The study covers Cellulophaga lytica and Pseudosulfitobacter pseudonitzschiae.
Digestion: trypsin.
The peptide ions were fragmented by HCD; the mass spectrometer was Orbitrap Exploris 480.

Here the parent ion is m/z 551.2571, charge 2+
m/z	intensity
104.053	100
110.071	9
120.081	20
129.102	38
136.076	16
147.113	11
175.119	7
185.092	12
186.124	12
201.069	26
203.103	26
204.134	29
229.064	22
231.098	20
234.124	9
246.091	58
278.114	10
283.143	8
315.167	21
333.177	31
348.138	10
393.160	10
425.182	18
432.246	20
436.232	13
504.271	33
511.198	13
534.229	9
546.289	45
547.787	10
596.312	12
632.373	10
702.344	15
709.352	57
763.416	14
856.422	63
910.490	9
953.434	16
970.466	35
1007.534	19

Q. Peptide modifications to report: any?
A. No reportable modification.

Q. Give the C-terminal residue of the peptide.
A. Residue: lysine (K).

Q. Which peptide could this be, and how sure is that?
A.
#1 MNFYNVEGK (prob. 99%)

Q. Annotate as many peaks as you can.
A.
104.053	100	Imm-M
110.071	9	n/a
120.081	20	Imm-F
129.102	38	y1-H2O
136.076	16	Imm-Y
147.113	11	y1
175.119	7	n/a
185.092	12	n/a
186.124	12	y2-H2O
201.069	26	n/a
203.103	26	n/a
204.134	29	y2
229.064	22	b2-NH3
231.098	20	n/a
234.124	9	n/a
246.091	58	b2
278.114	10	int(YN)
283.143	8	n/a
315.167	21	y3-H2O
333.177	31	y3
348.138	10	n/a
393.160	10	b3
425.182	18	int(NFY)
432.246	20	y4
436.232	13	n/a
504.271	33	n/a
511.198	13	n/a
534.229	9	n/a
546.289	45	y5
547.787	10	n/a
596.312	12	n/a
632.373	10	n/a
702.344	15	n/a
709.352	57	y6
763.416	14	n/a
856.422	63	y7
910.490	9	n/a
953.434	16	y8-NH3
970.466	35	y8
1007.534	19	n/a